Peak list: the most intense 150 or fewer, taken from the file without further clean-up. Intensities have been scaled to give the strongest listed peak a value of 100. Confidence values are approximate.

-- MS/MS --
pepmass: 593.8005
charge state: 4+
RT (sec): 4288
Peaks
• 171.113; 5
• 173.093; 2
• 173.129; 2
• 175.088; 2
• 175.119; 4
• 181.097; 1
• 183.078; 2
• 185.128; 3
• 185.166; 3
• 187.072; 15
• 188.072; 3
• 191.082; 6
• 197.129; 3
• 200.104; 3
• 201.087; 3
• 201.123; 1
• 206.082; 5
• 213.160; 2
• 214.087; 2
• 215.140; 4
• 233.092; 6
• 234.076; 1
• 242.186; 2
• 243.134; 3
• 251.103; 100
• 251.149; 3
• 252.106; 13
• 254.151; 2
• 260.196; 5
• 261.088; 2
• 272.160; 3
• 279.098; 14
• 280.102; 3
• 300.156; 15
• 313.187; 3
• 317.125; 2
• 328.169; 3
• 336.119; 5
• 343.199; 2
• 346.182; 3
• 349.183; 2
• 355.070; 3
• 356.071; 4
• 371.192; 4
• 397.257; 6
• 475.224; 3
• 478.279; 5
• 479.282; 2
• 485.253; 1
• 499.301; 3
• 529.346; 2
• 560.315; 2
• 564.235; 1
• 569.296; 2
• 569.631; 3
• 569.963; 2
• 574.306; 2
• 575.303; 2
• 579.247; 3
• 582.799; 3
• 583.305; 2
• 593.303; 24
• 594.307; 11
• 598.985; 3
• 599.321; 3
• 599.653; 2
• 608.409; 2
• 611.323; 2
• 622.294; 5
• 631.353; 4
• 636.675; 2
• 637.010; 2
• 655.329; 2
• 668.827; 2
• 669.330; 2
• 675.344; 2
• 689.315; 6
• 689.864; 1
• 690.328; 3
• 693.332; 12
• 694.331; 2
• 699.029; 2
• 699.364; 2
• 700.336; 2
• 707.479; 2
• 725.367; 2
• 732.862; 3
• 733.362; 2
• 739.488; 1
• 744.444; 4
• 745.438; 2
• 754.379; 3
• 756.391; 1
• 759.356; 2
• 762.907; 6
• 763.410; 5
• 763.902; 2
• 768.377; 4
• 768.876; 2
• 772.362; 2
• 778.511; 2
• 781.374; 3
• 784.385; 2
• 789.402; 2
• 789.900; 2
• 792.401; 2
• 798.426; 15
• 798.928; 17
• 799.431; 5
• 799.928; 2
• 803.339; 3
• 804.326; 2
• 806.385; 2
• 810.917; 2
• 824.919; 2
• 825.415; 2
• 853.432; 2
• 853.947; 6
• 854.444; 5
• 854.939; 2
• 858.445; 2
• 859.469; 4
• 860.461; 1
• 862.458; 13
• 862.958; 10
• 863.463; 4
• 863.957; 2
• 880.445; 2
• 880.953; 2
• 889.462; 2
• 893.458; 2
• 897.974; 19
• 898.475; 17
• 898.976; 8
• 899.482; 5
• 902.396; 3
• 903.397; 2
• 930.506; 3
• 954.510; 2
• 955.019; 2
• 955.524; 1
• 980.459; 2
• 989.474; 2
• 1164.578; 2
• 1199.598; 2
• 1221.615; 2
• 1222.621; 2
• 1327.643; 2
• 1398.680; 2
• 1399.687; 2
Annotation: 185.128 (internal IA), 187.072 (internal GE), 200.104 (internal AQ), 215.140 (internal EI-CO), 242.186 (y2-H2O), 243.134 (internal EI), 251.103 (a2), 251.149 (internal HL), 252.106 (a2 isotope), 260.196 (y2), 261.088 (b2-H2O), 279.098 (b2), 280.102 (b2 isotope), 313.187 (internal IAQ), 336.119 (b3), 371.192 (internal GEIA), 397.257 (y3), 485.253 (internal IAYH), 560.315 (y4), 575.303 (y15³⁺), 598.985 (y16³⁺), 599.321 (y16³⁺ isotope), 599.653 (y16³⁺ 2nd isotope), 611.323 (y11²⁺), 631.353 (y5), 636.675 (y17³⁺), 637.010 (y17³⁺ isotope), 744.444 (y6), 762.907 (y13²⁺), 763.410 (y13²⁺ isotope), 798.426 (y14²⁺), 798.928 (y14²⁺ isotope), 799.431 (y14²⁺ 2nd isotope), 799.928 (y14²⁺ 3rd isotope), 853.947 (y15-NH3²⁺), 854.444 (y15-NH3²⁺ isotope), 854.939 (y15-NH3²⁺ 2nd isotope), 859.469 (y7), 862.458 (y15²⁺), 862.958 (y15²⁺ isotope), 863.463 (y15²⁺ 2nd isotope), 863.957 (y15²⁺ 3rd isotope), 889.462 (y16-NH3²⁺), 897.974 (y16²⁺), 898.475 (y16²⁺ isotope), 898.976 (y16²⁺ 2nd isotope), 899.482 (y16²⁺ 3rd isotope), 930.506 (y8), 954.510 (y17²⁺), 955.019 (y17²⁺ isotope), 955.524 (y17²⁺ 2nd isotope)
First choice: DYGEIAQAFRPGHADIAYHLK 99%
Modifications: none | Molecular formula: C108H158N30O31 | Monoisotopic mass: 2371.1709 Da | Precursor mass error: +0.8 ppm | Intensity explained: 56% | Backbone bonds with an ion: 15 of 20 | Protein's organism: Paracoccus denitrificans | Precursor neutral mass: 2371.173 Da
Looks chimeric with: VAEYPTINTVAFEGNR/3 at m/z 594.30, with 171.113 (b2), 175.119 (y1), 300.156 (b3), 346.182 (y3), 475.224 (y4), 622.294 (y5), 693.332 (y6), 792.401 (y7), 1221.615 (y11)

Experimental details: The sample was sourced from Paracoccus denitrificans PD1222. Sample details: strain: PD1222; material: cells; time: mid-exponential phase; extract: SDS lysate, tryptic peptides (SP3). Cleaved with trypsin. Note that the instrument was Q Exactive.